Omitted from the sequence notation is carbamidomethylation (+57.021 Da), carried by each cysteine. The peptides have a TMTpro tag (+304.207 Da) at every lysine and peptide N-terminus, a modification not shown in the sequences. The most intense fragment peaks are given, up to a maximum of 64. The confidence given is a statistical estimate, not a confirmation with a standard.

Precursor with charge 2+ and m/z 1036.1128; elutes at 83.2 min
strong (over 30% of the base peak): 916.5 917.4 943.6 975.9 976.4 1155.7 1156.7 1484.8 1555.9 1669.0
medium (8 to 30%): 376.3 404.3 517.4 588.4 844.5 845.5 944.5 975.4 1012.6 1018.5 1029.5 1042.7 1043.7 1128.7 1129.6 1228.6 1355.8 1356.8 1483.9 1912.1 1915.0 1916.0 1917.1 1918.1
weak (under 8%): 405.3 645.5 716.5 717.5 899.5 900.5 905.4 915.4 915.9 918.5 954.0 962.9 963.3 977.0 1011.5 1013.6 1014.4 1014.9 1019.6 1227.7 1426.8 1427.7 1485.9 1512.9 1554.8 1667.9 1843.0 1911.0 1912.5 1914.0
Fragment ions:
376.3 → a1
404.3 → b1
405.3 → b1 iso1
517.4 → b2
588.4 → b3
645.5 → b4
716.5 → b5
844.5 → b6
845.5 → b6 iso1
899.5 → y9-NH3
900.5 → y9-NH3 iso1
916.5 → y9
943.6 → b7
944.5 → b7 iso1
1011.5 → y10-H2O
1012.6 → y10-NH3
1013.6 → y10-NH3 iso1
1029.5 → y10
1042.7 → b8
1128.7 → y11
1155.7 → b9
1227.7 → y12
1355.8 → y13
1426.8 → y14
1483.9 → y15
1554.8 → y16
1667.9 → y17
Proposed peptides:
1. VLAGAQVVLPTGTLTNGR	99%
Mods: only the fixed ones | Mass error: -0.5 ppm | Cleavages seen: 9 of 17 | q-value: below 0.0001 | Source protein: N-acetylglucosamine-6-phosphate deacetylase (KY5_3681, A0A291QAH9) | Location: 6-23 | Order taken from the database: P10-R18

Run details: The sample under study is from Streptomyces formicae. Sample conditions: material: whole-cell biomass; medium: SFM agar; time: 5 days growth. Enzyme used for proteolysis: trypsin. Spectra were acquired by CID fragmentation; the instrument was Orbitrap Eclipse. Fragment m/z values are accurate only to about 0.5.